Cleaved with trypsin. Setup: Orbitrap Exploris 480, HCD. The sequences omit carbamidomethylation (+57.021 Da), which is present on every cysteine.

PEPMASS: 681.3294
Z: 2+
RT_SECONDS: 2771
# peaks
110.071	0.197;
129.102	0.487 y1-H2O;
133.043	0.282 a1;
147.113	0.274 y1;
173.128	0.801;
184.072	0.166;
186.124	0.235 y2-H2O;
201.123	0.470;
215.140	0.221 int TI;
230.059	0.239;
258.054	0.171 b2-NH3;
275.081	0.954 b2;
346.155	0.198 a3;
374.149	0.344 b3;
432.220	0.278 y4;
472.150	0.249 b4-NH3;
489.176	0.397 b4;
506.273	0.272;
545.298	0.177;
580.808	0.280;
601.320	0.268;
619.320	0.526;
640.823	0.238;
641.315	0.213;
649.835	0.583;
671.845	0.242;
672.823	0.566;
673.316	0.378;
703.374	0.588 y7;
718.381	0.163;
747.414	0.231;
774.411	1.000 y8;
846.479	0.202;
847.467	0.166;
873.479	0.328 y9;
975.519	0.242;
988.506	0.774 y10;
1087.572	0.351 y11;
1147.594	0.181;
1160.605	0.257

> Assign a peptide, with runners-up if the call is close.
CNVDVAGTINNGK (confidence 99%)
Apparently also in the isolation window: SIANEVKPNFNK [z=2] - 201.123 [b2] | 619.320 [y5] | 747.414 [y6] | 846.479 [y7] | 975.519 [y8] | 1160.605 [y10]